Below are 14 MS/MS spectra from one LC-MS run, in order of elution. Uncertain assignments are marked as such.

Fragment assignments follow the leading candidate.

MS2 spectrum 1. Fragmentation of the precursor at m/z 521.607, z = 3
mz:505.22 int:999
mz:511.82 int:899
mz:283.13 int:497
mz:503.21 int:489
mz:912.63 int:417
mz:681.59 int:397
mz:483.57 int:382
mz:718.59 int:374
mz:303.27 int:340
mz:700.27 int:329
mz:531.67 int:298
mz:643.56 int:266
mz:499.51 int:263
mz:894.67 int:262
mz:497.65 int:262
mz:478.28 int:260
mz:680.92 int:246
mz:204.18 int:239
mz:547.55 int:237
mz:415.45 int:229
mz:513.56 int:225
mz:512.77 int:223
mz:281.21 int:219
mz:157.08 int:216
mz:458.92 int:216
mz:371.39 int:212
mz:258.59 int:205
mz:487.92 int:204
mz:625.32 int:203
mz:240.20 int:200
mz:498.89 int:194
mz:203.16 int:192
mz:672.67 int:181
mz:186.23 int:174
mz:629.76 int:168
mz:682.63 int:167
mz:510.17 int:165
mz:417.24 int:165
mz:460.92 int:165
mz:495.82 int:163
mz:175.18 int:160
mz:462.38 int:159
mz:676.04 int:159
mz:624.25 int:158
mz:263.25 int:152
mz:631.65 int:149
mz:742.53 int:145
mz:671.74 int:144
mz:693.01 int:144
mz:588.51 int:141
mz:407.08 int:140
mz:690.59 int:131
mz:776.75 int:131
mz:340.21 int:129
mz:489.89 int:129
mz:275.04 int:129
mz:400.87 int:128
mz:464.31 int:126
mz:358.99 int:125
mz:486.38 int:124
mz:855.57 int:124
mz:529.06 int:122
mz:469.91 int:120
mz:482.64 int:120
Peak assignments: nothing assigned
Possible sequences: no confident match

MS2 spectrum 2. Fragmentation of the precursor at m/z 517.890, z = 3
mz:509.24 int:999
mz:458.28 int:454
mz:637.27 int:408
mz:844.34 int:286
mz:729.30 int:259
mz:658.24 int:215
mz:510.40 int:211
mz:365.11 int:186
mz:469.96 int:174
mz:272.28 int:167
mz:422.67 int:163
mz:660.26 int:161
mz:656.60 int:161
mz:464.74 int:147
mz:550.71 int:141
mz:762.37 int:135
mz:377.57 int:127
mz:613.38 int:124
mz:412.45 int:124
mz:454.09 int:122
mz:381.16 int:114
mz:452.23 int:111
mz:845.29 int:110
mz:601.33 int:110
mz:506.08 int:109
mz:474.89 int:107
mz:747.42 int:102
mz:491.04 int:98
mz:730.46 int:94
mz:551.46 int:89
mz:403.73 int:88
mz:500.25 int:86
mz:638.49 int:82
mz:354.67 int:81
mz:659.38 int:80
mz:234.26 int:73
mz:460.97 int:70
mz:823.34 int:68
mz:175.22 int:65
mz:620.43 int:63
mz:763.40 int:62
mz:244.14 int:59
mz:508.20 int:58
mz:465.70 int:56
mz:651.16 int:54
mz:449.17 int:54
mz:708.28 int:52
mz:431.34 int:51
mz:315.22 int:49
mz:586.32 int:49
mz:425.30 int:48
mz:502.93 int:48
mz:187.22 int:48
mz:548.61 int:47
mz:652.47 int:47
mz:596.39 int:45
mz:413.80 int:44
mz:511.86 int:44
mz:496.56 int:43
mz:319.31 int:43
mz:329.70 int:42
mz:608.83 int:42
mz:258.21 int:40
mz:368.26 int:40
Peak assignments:
m/z 509.24: y5
m/z 458.28: b9^2
m/z 637.27: y6
m/z 844.34: b8
m/z 729.30: b7
m/z 658.24: b6
m/z 510.40: y5 iso1
m/z 365.11: b7^2
m/z 422.67: b8^2
m/z 550.71: b11^2
m/z 412.45: y8^2
m/z 454.09: b4
m/z 381.16: y3
m/z 452.23: y4
m/z 845.29: b8 iso1
m/z 601.33: b5
m/z 730.46: b7 iso1
m/z 354.67: y7^2
m/z 659.38: b6 iso1
m/z 234.26: y2
m/z 823.34: y8
m/z 708.28: y7
m/z 586.32: b12^2
m/z 329.70: b6^2
Possible sequences:
#1 H(cam)SGDFGADAQGAM(ox)SK (30%)
#2 (cam)-HSGDFGADAQGAM(ox)SK (25%)
#3 HSGD(cam)FGADAQGAM(ox)SK (15%)
Too few site-determining ions to place the modification firmly.

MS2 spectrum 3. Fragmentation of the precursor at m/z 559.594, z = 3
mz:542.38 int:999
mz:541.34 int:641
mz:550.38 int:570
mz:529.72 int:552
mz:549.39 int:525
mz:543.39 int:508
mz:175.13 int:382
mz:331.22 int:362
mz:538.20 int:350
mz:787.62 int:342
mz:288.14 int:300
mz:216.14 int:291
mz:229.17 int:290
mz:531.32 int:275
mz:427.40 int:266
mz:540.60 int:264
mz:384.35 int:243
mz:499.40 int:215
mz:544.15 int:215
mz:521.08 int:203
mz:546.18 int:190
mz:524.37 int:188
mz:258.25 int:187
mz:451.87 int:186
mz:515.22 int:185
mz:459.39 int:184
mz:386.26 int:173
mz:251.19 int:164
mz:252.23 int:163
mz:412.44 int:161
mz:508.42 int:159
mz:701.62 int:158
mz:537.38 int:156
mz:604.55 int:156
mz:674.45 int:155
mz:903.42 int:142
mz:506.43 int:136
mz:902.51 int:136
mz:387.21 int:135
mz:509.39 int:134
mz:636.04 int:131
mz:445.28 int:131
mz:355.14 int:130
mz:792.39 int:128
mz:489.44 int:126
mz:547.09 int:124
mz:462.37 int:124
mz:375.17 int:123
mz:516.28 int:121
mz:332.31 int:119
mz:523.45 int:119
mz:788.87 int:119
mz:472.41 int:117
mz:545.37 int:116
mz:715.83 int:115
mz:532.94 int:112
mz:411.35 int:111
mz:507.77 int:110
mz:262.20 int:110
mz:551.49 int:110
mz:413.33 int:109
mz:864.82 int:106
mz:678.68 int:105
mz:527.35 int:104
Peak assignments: nothing assigned
Possible sequences: unknown

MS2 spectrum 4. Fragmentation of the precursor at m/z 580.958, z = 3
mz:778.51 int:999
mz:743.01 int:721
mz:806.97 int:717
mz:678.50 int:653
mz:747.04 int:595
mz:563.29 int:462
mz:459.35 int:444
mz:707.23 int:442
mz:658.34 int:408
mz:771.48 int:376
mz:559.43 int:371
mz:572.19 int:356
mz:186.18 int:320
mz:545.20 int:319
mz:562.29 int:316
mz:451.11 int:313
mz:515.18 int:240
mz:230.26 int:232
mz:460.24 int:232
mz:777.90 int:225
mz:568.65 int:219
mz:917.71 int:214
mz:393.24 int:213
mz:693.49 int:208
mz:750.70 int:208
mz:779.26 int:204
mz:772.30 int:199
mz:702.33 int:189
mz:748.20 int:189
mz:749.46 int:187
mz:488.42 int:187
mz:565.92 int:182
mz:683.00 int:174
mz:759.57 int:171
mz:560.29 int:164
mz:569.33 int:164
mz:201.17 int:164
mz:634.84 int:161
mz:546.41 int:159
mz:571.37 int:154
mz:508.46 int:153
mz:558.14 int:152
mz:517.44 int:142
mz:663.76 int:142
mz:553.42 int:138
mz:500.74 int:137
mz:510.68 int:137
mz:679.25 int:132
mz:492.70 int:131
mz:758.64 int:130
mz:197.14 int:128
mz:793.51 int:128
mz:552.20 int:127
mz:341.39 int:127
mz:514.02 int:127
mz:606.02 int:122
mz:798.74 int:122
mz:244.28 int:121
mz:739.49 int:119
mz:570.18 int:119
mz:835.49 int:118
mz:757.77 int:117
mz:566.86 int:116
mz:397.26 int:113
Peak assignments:
m/z 806.97: y14^2
m/z 678.50: y12^2
m/z 771.48: y13^2
m/z 693.49: y6
m/z 634.84: y11^2
m/z 835.49: y15^2
Possible sequences:
#1 AGAE(cam)SDGQFQFTGIKK (20%)
#2 (cam)-AGAESDGQFQFTGIKK (10%)
Too few site-determining ions to place the modification firmly.

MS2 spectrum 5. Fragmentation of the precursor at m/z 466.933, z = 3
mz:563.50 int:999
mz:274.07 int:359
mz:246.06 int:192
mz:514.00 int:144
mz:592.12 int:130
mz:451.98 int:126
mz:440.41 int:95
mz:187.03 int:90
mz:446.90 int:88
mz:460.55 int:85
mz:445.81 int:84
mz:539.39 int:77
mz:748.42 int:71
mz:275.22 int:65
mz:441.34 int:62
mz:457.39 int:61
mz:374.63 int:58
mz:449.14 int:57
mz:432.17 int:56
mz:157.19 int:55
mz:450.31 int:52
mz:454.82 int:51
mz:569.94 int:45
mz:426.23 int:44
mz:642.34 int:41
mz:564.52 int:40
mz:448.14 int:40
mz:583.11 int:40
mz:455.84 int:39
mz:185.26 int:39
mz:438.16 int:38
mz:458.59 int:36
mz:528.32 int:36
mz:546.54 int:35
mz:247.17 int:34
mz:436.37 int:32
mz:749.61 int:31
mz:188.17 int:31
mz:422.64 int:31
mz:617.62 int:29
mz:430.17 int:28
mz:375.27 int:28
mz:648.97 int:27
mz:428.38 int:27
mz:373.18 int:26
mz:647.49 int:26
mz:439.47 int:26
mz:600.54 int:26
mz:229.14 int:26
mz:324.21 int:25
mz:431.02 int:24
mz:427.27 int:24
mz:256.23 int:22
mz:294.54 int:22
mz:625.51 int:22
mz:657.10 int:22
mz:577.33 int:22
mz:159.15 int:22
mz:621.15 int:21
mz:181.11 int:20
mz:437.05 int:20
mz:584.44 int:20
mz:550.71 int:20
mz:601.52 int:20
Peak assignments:
m/z 563.50: y9^2 or b9^2
m/z 274.07: y2 or b2
m/z 246.06: a2
m/z 514.00: y8^2
m/z 187.03: b3^2
m/z 373.18: b3
m/z 159.15: W immonium
Possible sequences:
#1 SWVIDQK(carb)KPVR (25%)
#2 SWVIDQKK(carb)PVR (15%)
Too few site-determining ions to place the modification firmly.

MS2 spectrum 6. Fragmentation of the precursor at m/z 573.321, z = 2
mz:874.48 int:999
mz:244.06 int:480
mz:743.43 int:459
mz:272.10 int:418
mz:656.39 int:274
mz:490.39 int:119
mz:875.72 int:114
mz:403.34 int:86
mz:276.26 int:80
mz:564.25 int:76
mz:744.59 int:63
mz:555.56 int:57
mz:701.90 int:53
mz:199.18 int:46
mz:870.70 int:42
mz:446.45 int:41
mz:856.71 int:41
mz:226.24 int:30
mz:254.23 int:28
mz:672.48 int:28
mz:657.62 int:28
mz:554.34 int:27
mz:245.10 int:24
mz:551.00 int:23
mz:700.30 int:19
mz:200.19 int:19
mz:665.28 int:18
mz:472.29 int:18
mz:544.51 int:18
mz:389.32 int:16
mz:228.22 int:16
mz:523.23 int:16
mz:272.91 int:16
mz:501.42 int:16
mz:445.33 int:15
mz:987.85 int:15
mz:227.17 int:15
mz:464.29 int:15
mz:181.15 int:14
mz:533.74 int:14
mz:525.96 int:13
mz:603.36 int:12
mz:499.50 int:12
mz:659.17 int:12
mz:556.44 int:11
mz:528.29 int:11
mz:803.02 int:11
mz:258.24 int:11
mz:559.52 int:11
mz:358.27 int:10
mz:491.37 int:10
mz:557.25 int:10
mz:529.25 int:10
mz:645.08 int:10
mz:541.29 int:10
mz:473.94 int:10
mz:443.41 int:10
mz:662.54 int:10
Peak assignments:
m/z 874.48: y8
m/z 244.06: a2
m/z 743.43: y7
m/z 272.10: b2
m/z 656.39: y6
m/z 490.39: b4
m/z 403.34: b3
m/z 276.26: y2
m/z 744.59: y7 iso1
m/z 870.70: b8
m/z 446.45: y4
m/z 856.71: y8-H2O
m/z 254.23: b2-H2O
m/z 672.48: a6
m/z 491.37: b4 iso1
Possible sequences:
#1 (cam)-TLMSPLGITR (65%)

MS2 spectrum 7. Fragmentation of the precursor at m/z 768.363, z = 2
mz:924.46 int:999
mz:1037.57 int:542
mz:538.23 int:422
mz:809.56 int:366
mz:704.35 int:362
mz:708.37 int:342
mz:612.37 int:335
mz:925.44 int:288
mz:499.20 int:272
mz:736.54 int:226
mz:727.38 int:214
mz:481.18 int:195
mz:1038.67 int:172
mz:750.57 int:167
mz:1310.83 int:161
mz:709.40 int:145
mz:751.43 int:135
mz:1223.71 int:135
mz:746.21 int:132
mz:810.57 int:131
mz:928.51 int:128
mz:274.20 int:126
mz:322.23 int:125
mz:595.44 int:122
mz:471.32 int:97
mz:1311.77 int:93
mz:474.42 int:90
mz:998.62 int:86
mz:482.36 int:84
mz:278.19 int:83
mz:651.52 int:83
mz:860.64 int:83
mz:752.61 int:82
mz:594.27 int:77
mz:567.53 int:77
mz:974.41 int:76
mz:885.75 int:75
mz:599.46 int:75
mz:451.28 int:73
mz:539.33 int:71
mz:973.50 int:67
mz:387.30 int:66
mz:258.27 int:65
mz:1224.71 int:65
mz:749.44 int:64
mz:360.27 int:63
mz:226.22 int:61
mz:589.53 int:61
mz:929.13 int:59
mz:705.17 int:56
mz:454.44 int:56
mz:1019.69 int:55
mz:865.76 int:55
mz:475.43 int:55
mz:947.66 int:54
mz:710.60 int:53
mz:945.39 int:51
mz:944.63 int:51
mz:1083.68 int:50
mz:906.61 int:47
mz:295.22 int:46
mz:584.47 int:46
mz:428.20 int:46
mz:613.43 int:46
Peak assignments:
m/z 924.46: y8
m/z 1037.57: y9
m/z 538.23: y4
m/z 809.56: y7
m/z 704.35: y12^2
m/z 708.37: y6
m/z 612.37: b5
m/z 925.44: y8 iso1
m/z 499.20: b4
m/z 727.38: b6
m/z 481.18: b4-H2O
m/z 1038.67: y9 iso1
m/z 1310.83: y11
m/z 1223.71: y10
m/z 810.57: y7 iso1
m/z 322.23: y2
m/z 471.32: a4
m/z 1311.77: y11 iso1
m/z 998.62: b9
m/z 482.36: b4-H2O iso1
m/z 651.52: y5
m/z 594.27: b5-H2O
m/z 451.28: y3
m/z 539.33: y4 iso1
m/z 1224.71: y10 iso1
m/z 226.22: b2
m/z 295.22: b3-H2O
m/z 584.47: a5
m/z 613.43: b5 iso1
Possible sequences:
#1 (cam)-APSWIDTGLSEM(ox)R (75%)

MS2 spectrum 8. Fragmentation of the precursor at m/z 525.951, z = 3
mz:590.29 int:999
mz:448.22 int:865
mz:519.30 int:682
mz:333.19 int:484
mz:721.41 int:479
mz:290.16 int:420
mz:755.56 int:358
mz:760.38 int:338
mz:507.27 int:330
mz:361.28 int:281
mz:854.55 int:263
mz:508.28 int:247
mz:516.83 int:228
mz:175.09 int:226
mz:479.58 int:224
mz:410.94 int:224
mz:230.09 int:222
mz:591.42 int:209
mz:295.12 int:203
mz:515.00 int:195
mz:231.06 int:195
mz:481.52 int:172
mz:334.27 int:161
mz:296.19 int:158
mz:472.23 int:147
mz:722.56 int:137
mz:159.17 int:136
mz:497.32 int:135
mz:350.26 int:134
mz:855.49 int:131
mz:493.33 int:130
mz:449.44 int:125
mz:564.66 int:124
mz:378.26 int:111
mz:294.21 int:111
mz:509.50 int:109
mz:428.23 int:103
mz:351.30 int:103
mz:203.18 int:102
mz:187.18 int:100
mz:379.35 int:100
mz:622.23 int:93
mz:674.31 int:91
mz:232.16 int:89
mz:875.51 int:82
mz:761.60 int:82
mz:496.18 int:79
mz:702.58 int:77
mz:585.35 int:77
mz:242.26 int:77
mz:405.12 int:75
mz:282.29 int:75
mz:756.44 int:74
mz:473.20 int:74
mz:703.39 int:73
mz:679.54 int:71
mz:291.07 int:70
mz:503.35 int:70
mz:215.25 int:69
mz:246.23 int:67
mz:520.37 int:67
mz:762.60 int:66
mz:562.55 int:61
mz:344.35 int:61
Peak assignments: nothing assigned
Possible sequences: no reliable match

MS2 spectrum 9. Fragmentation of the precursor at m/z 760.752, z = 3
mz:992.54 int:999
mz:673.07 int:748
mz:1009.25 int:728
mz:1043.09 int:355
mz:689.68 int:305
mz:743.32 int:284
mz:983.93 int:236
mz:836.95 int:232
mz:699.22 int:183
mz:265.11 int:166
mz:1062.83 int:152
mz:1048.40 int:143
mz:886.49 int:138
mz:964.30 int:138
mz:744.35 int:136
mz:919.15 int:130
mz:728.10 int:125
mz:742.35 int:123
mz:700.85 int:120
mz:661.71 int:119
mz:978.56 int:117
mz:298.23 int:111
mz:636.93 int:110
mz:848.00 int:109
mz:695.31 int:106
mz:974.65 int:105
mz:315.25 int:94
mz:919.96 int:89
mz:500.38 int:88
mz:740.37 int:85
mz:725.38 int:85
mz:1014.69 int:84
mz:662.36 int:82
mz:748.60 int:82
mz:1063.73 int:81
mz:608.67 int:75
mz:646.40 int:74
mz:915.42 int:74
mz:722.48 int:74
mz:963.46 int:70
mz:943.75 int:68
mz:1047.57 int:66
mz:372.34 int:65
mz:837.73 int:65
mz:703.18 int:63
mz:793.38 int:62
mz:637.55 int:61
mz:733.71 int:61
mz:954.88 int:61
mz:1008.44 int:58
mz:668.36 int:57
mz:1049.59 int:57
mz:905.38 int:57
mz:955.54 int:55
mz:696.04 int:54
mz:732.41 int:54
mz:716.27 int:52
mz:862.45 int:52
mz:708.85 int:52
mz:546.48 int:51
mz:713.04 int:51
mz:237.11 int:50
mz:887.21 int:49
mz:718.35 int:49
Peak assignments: nothing assigned
Possible sequences: none found

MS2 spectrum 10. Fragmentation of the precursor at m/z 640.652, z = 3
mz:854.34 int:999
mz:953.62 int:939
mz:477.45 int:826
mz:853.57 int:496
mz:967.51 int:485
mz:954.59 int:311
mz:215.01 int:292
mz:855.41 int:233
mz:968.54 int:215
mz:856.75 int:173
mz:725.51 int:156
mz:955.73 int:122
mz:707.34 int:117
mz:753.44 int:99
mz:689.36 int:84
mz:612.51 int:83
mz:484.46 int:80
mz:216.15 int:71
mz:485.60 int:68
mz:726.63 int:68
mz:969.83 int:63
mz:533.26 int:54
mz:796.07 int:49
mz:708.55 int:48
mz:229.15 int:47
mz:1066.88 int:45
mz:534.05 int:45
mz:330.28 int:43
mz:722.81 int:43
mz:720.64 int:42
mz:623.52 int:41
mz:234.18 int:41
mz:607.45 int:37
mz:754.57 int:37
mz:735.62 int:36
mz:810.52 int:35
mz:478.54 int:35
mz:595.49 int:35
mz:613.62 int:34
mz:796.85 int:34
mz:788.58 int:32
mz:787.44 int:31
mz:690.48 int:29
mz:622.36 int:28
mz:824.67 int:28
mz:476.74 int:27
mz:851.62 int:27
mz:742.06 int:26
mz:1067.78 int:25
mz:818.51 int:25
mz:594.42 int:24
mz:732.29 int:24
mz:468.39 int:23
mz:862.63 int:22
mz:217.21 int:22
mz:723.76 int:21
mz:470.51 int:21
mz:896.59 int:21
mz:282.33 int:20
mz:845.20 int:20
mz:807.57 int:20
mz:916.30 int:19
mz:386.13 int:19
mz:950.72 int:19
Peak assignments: nothing assigned
Possible sequences: unidentified

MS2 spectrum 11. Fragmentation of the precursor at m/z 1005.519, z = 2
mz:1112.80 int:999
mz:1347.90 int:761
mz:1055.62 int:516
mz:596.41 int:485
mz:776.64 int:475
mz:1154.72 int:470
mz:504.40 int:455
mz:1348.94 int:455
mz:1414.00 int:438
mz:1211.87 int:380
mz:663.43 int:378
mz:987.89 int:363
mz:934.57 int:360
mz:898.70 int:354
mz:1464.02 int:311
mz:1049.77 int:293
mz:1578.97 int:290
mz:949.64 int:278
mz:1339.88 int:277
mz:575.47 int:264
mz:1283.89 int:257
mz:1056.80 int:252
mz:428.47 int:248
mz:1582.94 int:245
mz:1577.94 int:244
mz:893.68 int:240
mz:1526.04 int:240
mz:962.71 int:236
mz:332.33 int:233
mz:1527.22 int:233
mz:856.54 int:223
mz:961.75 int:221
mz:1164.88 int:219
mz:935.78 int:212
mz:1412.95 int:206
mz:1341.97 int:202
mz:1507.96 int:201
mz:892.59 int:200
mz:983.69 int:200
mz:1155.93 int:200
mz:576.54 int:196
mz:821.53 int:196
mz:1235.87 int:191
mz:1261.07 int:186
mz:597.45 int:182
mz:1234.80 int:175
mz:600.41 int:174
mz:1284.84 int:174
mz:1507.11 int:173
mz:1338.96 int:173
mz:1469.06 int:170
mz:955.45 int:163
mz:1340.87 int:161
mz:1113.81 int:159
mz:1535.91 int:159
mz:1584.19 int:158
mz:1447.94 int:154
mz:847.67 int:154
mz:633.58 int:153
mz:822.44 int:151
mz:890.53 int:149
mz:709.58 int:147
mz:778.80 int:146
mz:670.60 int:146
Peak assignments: nothing assigned
Possible sequences: no peptide assigned

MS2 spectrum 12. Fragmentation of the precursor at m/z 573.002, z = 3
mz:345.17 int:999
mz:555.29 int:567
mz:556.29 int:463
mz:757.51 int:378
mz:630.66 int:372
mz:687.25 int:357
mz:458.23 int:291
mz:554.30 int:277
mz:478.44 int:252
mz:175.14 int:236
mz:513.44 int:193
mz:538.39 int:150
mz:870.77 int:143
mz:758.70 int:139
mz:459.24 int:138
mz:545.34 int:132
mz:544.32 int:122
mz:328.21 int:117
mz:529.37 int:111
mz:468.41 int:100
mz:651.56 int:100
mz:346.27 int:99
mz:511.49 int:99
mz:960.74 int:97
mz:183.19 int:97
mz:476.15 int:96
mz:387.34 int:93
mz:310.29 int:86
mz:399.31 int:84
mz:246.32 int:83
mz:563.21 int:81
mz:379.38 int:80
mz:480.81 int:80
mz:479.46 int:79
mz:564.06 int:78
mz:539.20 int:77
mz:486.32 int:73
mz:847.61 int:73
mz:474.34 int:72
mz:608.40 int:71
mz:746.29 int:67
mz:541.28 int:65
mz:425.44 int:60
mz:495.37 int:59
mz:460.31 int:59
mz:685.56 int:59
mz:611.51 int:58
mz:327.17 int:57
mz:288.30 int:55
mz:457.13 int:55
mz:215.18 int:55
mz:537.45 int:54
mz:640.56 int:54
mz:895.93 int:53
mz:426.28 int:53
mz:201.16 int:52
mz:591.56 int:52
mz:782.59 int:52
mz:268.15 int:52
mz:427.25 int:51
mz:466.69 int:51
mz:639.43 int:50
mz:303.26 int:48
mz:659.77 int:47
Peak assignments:
m/z 345.17: y3
m/z 757.51: y6
m/z 630.66: b11^2
m/z 687.25: b12^2
m/z 458.23: y4
m/z 554.30: y5-NH3
m/z 478.44: b4
m/z 175.14: y1
m/z 870.77: y7
m/z 758.70: y6 iso1
m/z 328.21: y3-NH3
m/z 960.74: b9
m/z 379.38: b3 or y6^2
m/z 480.81: b9^2
m/z 479.46: b4 iso1
m/z 847.61: b8
Possible sequences:
#1 (cam)-LHAVPSQGLWLLGLR (55%)
#2 LH(cam)AVPSQGLWLLGLR (15%)
Too few site-determining ions to place the modification firmly.

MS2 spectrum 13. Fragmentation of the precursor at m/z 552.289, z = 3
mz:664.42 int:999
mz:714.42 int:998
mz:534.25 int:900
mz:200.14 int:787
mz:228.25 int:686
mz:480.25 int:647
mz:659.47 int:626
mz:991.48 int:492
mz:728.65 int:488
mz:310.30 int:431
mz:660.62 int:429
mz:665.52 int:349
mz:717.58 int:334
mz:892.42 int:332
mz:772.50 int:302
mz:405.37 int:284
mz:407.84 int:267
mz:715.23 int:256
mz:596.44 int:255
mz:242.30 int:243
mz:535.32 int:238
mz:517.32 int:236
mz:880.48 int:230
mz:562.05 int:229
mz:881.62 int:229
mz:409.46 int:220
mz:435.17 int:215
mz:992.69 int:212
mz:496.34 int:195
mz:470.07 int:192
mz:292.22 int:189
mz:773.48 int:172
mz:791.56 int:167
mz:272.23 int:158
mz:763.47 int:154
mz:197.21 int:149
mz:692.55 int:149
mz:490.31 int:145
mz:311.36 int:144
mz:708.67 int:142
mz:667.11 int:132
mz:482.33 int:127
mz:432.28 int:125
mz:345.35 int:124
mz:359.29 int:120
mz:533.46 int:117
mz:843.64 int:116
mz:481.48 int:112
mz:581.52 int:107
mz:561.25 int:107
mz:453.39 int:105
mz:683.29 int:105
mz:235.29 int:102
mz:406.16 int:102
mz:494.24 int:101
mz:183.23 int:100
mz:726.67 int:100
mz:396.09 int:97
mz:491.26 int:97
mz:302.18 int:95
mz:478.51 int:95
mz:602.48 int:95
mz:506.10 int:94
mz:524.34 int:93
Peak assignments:
m/z 664.42: y6
m/z 534.25: b4
m/z 480.25: y4
m/z 991.48: b8
m/z 310.30: y2
m/z 665.52: y6 iso1
m/z 892.42: b7
m/z 535.32: b4 iso1
m/z 435.17: b3
m/z 496.34: b8^2
m/z 292.22: y2-H2O
m/z 272.23: b2
m/z 763.47: y7
m/z 692.55: y12^2
Possible sequences:
#1 C(pyrocam)QYVTEKVLAAVYK (75%)

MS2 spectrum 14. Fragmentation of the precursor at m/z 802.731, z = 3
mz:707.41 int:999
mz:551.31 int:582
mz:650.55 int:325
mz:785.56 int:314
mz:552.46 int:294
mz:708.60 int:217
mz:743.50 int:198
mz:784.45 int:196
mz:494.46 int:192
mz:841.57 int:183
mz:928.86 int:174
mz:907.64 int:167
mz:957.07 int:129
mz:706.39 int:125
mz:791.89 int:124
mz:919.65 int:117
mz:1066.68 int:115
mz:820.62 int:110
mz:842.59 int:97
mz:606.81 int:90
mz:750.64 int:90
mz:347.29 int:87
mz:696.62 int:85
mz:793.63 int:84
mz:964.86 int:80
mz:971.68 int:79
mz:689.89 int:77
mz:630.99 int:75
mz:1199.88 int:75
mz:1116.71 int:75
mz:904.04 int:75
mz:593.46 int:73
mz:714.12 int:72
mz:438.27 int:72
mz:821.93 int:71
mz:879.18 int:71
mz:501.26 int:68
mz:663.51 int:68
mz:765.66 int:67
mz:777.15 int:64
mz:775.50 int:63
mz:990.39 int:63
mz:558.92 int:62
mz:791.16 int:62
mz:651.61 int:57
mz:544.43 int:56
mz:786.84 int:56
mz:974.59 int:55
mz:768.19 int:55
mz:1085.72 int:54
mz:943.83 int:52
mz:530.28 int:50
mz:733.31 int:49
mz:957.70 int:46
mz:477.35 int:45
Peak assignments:
m/z 707.41: y7
m/z 551.31: y5
m/z 650.55: y6
m/z 708.60: y7 iso1
m/z 494.46: y4
m/z 841.57: b14-H2O^2
m/z 928.86: b16^2
m/z 907.64: y9
m/z 957.07: b17^2
m/z 919.65: b8
m/z 820.62: y8
m/z 750.64: b12^2
m/z 347.29: y3
m/z 1116.71: b20^2
m/z 879.18: b15^2
m/z 651.61: y6 iso1
m/z 477.35: y4-NH3
Possible sequences:
#1 LVDSKNFDDYMK(carb)SLGVGFATR (35%)

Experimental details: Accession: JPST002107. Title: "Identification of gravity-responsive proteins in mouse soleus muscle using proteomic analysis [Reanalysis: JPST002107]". The sample was taken from Mus musculus. Proteomic study of mouse soleus muscle under altered gravity (spaceflight, hypergravity and hindlimb unloading) to find gravity-responsive proteins linked to muscle and bone loss. Muscles from male C57BL/6J mice were analysed against matched controls, and soluble and insoluble protein fractions appear to have been measured separately. Recorded for this sample: strain: C57BL/6J; material: soleus muscle; treatment: spaceflight. The protein sample was treated with trypsin for digestion. Which instrument? LTQ Orbitrap Elite. Fragment m/z values are accurate only to about 0.5.